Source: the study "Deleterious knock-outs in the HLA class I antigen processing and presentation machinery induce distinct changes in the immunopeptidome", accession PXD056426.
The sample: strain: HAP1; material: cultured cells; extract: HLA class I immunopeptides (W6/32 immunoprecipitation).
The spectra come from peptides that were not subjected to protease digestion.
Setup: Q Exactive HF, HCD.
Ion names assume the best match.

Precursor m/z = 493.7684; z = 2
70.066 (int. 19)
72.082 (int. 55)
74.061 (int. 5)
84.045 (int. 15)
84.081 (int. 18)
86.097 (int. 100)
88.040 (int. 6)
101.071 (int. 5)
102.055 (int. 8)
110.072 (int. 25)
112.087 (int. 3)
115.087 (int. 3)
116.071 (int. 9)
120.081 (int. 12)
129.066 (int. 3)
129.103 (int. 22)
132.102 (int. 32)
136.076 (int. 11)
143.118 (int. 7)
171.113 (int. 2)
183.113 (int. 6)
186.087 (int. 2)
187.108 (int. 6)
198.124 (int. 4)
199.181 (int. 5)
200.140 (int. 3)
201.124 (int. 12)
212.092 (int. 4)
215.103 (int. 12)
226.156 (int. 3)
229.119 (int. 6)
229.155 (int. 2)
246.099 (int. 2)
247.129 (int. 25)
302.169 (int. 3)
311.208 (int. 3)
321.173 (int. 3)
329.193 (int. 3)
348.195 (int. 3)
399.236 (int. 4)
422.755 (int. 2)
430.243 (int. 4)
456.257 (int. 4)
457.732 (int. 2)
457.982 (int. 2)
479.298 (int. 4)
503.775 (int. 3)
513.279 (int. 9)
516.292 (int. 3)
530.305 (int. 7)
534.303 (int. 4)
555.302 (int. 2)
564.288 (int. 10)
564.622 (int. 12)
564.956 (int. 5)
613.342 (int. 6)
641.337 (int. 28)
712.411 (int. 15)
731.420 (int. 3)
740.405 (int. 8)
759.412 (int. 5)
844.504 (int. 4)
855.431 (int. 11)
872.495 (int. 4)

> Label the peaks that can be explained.
132.102 -> y1; 247.129 -> y2; 399.236 -> b3; 456.257 -> b4; 513.279 -> b5; 641.337 -> b6; 321.173 -> b6++; 740.405 -> b7; 855.431 -> b8; 229.119 -> y2-H2O; 613.342 -> a6; 712.411 -> a7; 143.118 -> internal-LG-CO; 171.113 -> internal-LG; 186.087 -> internal-GQ; 187.108 -> internal-VD-CO; 215.103 -> internal-VD; 72.082 -> imm(V); 84.045 -> imm(E-H2O); 86.097 -> imm(L/I); 88.040 -> imm(D); 101.071 -> imm(Q); 102.055 -> imm(E); 112.087 -> imm(R-NH3)

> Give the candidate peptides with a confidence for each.
#1 RELGGQVDL - 99%

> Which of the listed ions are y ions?
y1 and y2.

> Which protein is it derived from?
RING finger protein 215 (RNF215, Q9Y6U7), residues 283 to 291.

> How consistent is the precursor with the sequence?
The calculated value is m/z 493.7669, and the resulting error is +3.0 ppm.

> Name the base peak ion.
It is imm(L/I) at m/z 86.097: the immonium ion of leucine or isoleucine.